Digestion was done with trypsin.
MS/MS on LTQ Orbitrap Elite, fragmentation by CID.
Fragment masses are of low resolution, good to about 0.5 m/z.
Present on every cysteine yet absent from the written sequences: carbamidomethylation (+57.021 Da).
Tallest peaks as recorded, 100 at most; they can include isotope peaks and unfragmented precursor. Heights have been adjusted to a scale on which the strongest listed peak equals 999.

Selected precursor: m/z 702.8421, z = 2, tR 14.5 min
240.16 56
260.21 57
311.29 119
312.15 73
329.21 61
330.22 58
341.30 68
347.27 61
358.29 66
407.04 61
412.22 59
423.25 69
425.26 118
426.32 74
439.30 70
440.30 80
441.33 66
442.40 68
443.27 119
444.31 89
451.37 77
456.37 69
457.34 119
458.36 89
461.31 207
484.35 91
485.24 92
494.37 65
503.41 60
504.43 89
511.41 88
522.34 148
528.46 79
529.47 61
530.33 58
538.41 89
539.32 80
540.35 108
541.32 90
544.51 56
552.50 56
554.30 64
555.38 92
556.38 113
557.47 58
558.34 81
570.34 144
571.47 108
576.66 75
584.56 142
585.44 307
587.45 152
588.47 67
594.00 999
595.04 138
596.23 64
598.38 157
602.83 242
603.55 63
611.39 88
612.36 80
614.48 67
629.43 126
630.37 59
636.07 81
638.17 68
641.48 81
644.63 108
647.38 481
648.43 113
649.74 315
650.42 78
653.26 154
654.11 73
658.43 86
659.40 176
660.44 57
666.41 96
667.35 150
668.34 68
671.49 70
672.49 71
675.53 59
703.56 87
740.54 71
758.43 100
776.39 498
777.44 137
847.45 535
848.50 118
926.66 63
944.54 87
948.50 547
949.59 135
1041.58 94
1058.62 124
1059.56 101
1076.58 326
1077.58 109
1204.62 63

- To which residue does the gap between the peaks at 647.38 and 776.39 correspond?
  With a residue mass of 129.04, glutamate (E) matches the gap of 129.01.

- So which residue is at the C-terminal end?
  K, lysine.

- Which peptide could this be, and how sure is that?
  {"VTQQTAEWNAEK": "99%"}

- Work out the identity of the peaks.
  347.27  y3
461.31  y4
647.38  y5
776.39  y6
847.45  y7
948.50  y8
1076.58  y9
1204.62  y10
602.83  y10^2+
457.34  b4
558.34  b5
629.43  b6
758.43  b7
944.54  b8
1058.62  b9
443.27  y4-H2O
594.00  y10-H2O^2+
311.29  b3-H2O
439.30  b4-H2O
440.30  b4-NH3
540.35  b5-H2O
611.39  b6-H2O
1041.58  b9-NH3
648.43  y5 isotope
777.44  y6 isotope
848.50  y7 isotope
949.59  y8 isotope
1077.58  y9 isotope